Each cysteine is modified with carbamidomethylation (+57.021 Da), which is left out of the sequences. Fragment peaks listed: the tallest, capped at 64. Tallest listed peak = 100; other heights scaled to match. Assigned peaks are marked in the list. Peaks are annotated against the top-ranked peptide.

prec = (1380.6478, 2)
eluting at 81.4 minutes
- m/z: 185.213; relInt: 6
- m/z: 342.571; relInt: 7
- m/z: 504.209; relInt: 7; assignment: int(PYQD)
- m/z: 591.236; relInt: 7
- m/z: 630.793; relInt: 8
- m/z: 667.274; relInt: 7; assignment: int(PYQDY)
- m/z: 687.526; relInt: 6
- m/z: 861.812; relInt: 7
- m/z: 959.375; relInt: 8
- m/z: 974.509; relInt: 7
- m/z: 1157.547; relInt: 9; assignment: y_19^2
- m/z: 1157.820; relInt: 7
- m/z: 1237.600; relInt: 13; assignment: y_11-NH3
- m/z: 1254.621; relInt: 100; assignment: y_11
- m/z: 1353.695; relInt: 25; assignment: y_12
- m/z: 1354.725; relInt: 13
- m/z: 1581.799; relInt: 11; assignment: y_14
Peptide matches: {"VYSPYQDYYEVVPPNAHEATYVR": 0.60, "anything else": 0.40}
Neutral mass: 2759.281 Da

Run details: The biological source of the sample is Homo sapiens. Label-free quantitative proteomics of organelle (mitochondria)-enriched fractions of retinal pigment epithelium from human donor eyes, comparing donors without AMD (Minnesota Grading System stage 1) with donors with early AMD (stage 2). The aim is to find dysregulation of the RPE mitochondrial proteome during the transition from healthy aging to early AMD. Conditions of this sample: material: retinal pigment epithelium, organelle-enriched fraction; clinical group: early AMD (Minnesota Grading System stage 2). Protease: trypsin. Spectra from Orbitrap Fusion Lumos.